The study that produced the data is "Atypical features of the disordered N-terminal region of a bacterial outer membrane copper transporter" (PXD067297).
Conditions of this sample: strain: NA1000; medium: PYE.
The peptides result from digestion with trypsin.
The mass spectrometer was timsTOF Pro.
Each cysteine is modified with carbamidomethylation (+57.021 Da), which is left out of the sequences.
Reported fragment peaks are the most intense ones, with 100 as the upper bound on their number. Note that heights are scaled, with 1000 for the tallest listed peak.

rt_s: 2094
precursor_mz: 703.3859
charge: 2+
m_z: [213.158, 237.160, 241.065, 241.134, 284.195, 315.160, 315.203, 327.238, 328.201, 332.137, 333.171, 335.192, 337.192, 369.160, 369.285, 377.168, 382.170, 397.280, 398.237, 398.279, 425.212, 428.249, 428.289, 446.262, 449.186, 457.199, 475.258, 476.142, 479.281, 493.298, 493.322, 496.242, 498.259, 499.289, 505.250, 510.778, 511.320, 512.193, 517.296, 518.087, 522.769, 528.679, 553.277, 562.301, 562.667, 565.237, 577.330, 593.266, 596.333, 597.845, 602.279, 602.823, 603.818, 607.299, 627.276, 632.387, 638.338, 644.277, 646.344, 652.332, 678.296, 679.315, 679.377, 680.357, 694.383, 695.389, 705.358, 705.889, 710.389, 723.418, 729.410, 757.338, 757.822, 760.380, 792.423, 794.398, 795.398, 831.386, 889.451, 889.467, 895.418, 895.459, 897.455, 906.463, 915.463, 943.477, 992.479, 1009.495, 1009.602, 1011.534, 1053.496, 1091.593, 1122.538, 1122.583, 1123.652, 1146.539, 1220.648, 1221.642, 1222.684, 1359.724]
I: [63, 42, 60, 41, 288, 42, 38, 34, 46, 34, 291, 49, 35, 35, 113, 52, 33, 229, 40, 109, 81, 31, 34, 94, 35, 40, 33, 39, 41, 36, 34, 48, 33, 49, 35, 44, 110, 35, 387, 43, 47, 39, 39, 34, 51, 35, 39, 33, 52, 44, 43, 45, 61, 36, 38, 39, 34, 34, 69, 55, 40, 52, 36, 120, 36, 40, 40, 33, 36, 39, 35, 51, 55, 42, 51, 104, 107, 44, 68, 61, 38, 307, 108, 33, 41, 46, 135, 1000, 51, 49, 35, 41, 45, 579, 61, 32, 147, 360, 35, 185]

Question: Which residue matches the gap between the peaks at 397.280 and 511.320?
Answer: The residue matching the gap of 114.040 is asparagine (N), residue mass 114.043.

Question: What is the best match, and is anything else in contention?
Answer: LAVINTNYALDAK
Assignment confidence: 99%

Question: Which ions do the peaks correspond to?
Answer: 213.158 = internal VI, 284.195 = b3+, 315.160 = y3-H2O+, 333.171 = y3+, 369.285 = a4+, 397.280 = b4+, 398.237 = internal AVIN, 428.249 = y4-H2O+, 446.262 = y4+, 493.322 = b5-H2O+, 496.242 = y9-H2O++, 499.289 = y5-H2O+, 505.250 = y9++, 511.320 = b5+, 517.296 = y5+, 553.277 = y10-NH3++, 602.823 = y11-NH3++, 638.338 = y12-NH3++, 680.357 = y6+, 694.383 = precursor-H2O++, 794.398 = y7+, 795.398 = y7+ isotope, 889.467 = b8+, 895.459 = y8+, 943.477 = b9-NH3+, 992.479 = y9-NH3+, 1009.495 = y9+, 1122.583 = y10+, 1221.642 = y11+

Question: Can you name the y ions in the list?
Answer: y3, y4, y5, y6, y7, y8, y9, y10 and y11.

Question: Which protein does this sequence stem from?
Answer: Lipoprotein (CCNA_02747, A0A0H3CD03), residues 197 to 209.